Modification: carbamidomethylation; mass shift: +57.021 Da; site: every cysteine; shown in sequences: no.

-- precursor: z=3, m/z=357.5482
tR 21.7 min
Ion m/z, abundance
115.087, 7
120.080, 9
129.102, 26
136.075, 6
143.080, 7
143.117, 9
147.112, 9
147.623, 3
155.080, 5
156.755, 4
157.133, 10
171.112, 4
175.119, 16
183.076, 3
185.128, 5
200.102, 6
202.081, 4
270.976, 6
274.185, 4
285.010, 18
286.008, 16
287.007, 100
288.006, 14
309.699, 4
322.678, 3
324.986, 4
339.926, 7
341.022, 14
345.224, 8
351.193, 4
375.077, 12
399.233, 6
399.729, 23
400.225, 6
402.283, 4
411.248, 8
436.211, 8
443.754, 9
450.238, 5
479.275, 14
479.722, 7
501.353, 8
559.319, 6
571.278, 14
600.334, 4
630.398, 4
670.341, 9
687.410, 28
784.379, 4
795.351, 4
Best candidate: IAAQGEVVRK - 0.99
Modified residues: none
Share of listed intensity explained: 28%
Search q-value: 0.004
Observed mass: 1069.623 Da
Order taken from the database: A3-Q4, V8-R9
Assigned peaks: 147.112 is y1; 402.283 is y3; 501.353 is y4; 630.398 is y5; 687.410 is y6; 443.754 is y8^2+; 479.275 is y9^2+; 185.128 is b2; 129.102 is y1-H2O; 399.233 is y7-H2O^2+; 399.729 is y7-NH3^2+; 157.133 is a2

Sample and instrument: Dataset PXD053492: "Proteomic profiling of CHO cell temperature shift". The specimen is from Cricetulus griseus. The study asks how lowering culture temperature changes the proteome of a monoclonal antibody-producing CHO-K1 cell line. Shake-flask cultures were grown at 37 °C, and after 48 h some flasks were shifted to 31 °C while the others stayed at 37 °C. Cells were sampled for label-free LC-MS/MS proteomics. Experimental condition: strain: CHO-K1 (monoclonal antibody producing); material: cells; medium: SFM-II; treatment: 37 °C (no shift). Digested with trypsin. The measurements used Orbitrap Eclipse as the mass spectrometer and HCD for fragmentation.